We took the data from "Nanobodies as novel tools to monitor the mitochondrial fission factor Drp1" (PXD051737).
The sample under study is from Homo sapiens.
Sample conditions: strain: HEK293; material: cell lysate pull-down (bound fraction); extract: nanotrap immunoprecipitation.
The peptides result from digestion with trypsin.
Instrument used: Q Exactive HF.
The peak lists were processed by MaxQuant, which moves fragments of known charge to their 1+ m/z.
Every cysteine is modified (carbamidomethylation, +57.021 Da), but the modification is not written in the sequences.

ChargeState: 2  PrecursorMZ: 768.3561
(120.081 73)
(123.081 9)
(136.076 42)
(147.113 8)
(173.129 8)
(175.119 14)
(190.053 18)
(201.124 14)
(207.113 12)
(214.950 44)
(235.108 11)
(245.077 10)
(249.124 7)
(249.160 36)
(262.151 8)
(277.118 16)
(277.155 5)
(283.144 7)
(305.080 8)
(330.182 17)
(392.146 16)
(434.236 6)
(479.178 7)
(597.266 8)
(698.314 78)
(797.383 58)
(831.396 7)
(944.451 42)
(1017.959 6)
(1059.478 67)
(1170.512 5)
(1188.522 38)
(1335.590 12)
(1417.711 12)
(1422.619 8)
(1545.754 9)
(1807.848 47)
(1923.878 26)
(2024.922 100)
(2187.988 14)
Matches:
  LSFEDFVTM(diox)TASR, probability 90%
Chemical formula: C66H102N16O24S
Monoisotopic mass: 1534.6974 Da
Intensity explained: 57%
Cleavages seen: 11 of 12
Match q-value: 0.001
Protein: Peflin (PEF1, Q9UBV8)
Protein positions: 270-282
Organism: Homo sapiens
Measured neutral mass: 1534.698 Da
Residues whose order the peaks leave open: T10-A11
Assigned peaks: 175.119: y1+ +R, 262.151: y2+ +S, 434.236: y4+ +TA, 597.266: y5+ +M(diox), 698.314: y6+ +T, 797.383: y7+ +V, 944.451: y8+ +F, 1059.478: y9+ +D, 1188.522: y10+ +E, 1335.590: y11+ +F, 1422.619: y12+ +S, 201.124: b2+ +LS, 1170.512: y10-H2O+, 330.182: b3-H2O+, 173.129: a2+, 207.113: SF-CO internal, 235.108: SF internal, 245.077: ED internal, 249.124: FE-CO internal, 277.118: FE internal, 392.146: FED internal, 479.178: SFED internal, 120.081: immonium F